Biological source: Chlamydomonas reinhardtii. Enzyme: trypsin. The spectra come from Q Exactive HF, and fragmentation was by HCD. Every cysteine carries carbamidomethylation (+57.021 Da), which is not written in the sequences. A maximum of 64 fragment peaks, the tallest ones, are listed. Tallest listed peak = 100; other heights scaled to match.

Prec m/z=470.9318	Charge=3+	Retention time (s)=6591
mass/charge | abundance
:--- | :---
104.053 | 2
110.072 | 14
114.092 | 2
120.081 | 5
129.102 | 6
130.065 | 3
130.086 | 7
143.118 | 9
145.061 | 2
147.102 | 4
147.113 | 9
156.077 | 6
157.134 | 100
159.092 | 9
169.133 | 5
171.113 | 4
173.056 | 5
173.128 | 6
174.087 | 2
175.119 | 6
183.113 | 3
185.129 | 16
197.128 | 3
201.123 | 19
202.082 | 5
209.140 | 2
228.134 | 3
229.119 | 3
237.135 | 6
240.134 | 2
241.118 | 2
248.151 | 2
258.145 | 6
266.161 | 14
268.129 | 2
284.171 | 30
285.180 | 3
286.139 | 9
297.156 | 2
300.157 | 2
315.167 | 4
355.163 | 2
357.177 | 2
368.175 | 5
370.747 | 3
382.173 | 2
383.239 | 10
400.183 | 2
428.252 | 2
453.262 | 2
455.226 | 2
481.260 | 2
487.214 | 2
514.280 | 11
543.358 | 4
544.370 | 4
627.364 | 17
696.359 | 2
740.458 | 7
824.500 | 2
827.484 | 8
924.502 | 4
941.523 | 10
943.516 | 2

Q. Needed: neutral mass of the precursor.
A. A neutral mass of 1409.774 Da follows from (m/z − 1.00728) × 3.

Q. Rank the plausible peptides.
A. AIDGLNSLLMVHK, probability 0.99

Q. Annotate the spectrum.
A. 104.053 M immonium, 110.072 H immonium, 129.102 y1-H2O, 130.086 y1-NH3, 143.118 int GL-CO, 145.061 int DG-CO, 147.113 y1, 157.134 a2, 171.113 int GL, 173.056 int DG, 173.128 int SL-CO, 174.087 int NS-CO, 183.113 int SL-H2O, 185.129 b2, 201.123 int SL, 202.082 int NS, 209.140 int VH-CO, 228.134 int LN, 229.119 int ID, 237.135 int VH, 266.161 y2-H2O, 284.171 y2, 286.139 int IDG, 297.156 int LNS-H2O, 300.157 b3, 315.167 int LNS, 357.177 b4, 368.175 int MVH, 383.239 y3, 400.183 int DGLN, 428.252 int LNSL, 481.260 int LMVH, 514.280 y4, 627.364 y5, 827.484 y7, 924.502 y8-NH3, 941.523 y8

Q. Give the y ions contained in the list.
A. y1, y2, y3, y4, y5, y7 and y8.

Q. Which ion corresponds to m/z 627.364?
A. The signal at m/z 627.364 corresponds to y5, namely the last 5 residues (LMVHK), charge 1+.

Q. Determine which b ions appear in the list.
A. b2, b3 and b4.

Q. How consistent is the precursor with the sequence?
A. Theory gives m/z 470.9306; the error is then +2.5 ppm.